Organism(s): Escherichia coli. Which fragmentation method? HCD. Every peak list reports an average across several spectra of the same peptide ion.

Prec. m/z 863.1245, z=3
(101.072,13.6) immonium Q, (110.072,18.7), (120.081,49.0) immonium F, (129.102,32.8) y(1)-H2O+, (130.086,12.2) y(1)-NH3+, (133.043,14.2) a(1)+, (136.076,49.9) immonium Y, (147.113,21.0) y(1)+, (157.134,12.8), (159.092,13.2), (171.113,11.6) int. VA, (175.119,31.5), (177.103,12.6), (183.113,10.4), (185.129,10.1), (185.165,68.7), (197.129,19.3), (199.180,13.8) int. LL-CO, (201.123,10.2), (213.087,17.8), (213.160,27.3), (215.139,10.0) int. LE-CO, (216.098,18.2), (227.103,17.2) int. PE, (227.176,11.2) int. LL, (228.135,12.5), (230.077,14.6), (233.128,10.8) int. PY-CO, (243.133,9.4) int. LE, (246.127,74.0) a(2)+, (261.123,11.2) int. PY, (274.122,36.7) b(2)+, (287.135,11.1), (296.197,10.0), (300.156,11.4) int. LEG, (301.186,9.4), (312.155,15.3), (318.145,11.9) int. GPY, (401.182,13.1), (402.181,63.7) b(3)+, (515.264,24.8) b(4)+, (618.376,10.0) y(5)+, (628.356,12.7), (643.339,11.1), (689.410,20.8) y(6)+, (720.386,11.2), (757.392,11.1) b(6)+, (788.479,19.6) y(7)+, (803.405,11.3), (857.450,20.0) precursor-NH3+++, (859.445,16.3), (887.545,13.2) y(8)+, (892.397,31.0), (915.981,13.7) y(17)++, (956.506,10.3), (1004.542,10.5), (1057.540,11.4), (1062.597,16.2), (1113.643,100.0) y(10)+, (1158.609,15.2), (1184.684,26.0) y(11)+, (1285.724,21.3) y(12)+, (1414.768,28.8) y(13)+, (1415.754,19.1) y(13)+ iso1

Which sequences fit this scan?
C(+57.02)IQLLEGPYVETAPEVVAAFRPK (99%)

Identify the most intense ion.
It is y(10)+ at m/z 1113.643: the last 10 residues (PEVVAAFRPK), charge 1+.

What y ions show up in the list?
y1, y5, y6, y7, y8, y10, y11, y12, y13 and y17.

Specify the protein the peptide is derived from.
Molybdopterin adenylyltransferase (mog, P0AF03), residues 165 to 187.

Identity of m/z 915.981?
The peak at m/z 915.981 is y(17)++: the last 17 residues (GPYVETAPEVVAAFRPK), charge 2+.